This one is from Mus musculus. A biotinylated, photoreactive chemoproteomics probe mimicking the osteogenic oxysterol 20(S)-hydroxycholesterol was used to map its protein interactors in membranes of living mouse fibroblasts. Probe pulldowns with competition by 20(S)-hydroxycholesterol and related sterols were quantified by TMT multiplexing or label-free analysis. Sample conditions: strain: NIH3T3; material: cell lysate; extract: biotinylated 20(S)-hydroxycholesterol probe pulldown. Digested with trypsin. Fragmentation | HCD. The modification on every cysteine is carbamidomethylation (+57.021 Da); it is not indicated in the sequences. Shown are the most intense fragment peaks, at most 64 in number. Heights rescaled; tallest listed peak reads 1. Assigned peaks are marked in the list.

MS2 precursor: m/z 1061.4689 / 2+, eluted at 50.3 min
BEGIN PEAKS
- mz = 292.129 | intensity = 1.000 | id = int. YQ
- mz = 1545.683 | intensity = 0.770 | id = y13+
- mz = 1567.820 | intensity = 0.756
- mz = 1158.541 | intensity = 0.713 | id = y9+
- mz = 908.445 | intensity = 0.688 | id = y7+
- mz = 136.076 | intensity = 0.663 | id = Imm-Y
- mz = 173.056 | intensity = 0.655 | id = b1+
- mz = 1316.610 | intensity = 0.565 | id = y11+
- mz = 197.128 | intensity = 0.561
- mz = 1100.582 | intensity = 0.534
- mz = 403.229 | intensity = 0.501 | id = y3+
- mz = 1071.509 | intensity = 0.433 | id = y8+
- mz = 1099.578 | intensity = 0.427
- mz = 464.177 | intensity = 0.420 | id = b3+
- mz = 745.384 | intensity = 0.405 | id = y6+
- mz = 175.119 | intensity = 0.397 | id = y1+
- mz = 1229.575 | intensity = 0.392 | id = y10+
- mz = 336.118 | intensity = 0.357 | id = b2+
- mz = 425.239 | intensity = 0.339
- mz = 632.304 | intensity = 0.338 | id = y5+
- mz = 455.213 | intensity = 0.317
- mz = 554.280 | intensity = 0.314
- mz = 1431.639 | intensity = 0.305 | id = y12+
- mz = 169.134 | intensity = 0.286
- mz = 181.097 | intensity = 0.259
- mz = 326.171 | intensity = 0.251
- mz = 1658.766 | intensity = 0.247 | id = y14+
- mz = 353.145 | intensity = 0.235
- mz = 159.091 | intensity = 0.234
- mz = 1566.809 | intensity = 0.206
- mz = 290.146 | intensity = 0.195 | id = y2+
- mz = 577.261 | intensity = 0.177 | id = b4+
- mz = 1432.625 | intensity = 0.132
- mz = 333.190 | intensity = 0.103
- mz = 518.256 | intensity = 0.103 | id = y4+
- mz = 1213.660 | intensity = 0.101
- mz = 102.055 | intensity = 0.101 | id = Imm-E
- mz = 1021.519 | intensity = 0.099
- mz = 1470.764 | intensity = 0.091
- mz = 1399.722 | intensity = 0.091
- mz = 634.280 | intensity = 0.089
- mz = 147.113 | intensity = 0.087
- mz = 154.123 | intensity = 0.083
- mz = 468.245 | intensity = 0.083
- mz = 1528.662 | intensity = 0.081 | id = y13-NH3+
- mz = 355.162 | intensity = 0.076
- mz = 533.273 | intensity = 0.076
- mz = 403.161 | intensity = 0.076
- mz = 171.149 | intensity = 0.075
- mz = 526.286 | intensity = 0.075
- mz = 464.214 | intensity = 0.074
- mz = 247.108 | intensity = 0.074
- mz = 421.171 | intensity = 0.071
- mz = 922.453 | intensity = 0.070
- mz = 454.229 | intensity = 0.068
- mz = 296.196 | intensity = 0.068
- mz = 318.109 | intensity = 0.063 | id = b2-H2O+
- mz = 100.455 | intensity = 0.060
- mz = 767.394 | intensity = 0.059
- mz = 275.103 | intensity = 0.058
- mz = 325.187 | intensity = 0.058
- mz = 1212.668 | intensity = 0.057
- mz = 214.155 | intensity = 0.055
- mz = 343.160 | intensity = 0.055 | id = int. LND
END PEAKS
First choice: [Carbamyl]-EYQLNDSASYYLNDLDR, good
Mods: carbamylation on the N-terminus | Theoretical neutral mass: 2120.9287 Da | Precursor error: -2.6 ppm | Matched intensity: 58% | Backbone bonds with an ion: 16 of 16 | Source protein: Guanine nucleotide-binding protein G(i) subunit alpha-3 (Gnai3, Q9DC51) | Observed mass: 2120.923 Da